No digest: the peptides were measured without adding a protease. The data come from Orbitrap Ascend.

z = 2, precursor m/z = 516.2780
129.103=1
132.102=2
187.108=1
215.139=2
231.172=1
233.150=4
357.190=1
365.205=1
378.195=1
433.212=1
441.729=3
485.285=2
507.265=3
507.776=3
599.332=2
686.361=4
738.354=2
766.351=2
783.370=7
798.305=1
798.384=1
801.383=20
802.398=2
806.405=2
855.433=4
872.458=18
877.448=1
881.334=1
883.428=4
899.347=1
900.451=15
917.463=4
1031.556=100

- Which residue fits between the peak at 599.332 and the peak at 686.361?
  Gap of 87.029 observed, consistent with residue mass 87.032 for serine (S).

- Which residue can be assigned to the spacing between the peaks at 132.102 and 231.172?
  A residue mass of 99.068, that of valine (V), matches the observed gap of 99.070.

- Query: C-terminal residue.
  L/I = leucine or isoleucine.

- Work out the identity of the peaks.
  m/z 132.102: y1
m/z 231.172: y2
m/z 357.190: b3
m/z 441.729: b8-H2O 2+
m/z 485.285: b4
m/z 599.332: b5
m/z 686.361: b6
m/z 783.370: b7-H2O
m/z 801.383: b7
m/z 872.458: a8
m/z 883.428: b8-NH3
m/z 900.451: b8
m/z 1031.556: p

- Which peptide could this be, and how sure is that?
  REAKNSDVL
How sure: high

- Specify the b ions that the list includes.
  b3, b4, b5, b6, b7 and b8.

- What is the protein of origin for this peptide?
  Procollagen galactosyltransferase 1 (COLGALT1, Q8NBJ5), residues 602 to 610.

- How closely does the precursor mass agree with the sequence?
  The m/z calculates to 516.2776, so the error is +0.7 ppm.